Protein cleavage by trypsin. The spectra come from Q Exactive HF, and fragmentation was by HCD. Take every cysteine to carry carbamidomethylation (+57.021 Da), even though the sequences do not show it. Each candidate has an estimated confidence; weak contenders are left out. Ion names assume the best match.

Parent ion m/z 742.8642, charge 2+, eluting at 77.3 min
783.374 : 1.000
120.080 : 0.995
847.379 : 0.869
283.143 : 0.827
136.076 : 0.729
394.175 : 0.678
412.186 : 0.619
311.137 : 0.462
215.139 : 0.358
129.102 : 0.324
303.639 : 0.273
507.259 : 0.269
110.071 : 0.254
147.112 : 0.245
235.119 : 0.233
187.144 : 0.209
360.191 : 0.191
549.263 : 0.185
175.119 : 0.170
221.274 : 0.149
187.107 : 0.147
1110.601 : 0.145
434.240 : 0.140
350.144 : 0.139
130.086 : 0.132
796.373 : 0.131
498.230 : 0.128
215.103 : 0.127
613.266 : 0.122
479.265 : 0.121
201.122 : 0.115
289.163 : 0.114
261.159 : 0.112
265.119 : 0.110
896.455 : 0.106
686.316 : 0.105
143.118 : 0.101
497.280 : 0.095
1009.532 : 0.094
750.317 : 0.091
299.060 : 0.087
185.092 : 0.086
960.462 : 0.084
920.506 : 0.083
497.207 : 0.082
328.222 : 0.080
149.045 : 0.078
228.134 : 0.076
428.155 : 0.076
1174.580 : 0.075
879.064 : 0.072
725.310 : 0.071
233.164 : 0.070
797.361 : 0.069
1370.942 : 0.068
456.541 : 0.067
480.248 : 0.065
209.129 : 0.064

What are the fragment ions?
147.112 is y1 | 498.230 is y4 | 613.266 is y5 | 750.317 is y6 | 847.379 is y7 | 960.462 is y8 | 1174.580 is y10 | 311.137 is b2 | 412.186 is b3 | 129.102 is y1-H2O | 130.086 is y1-NH3 | 434.240 is y4-CH4SO | 549.263 is y5-CH4SO | 783.374 is y7-CH4SO | 896.455 is y8-CH4SO | 394.175 is b3-H2O | 507.259 is b4-H2O | 283.143 is a2 | 187.144 is internal TL-CO | 215.139 is internal TL | 235.119 is internal PH | 265.119 is internal YT | 328.222 is internal TLI | 350.144 is internal PHD | 110.071 is imm(H) | 120.080 is imm(F) | 136.076 is imm(Y)

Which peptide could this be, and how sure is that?
- FYTLIPHDFGM[+15.9949]K, probability 0.99

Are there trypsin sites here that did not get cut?
Missed sites: 0.

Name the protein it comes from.
Poly [ADP-ribose] polymerase 1 (PARP1, P09874, Homo sapiens), residues 736 to 747.

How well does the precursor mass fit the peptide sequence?
Calculation gives m/z 742.8658, hence an error of -2.1 ppm.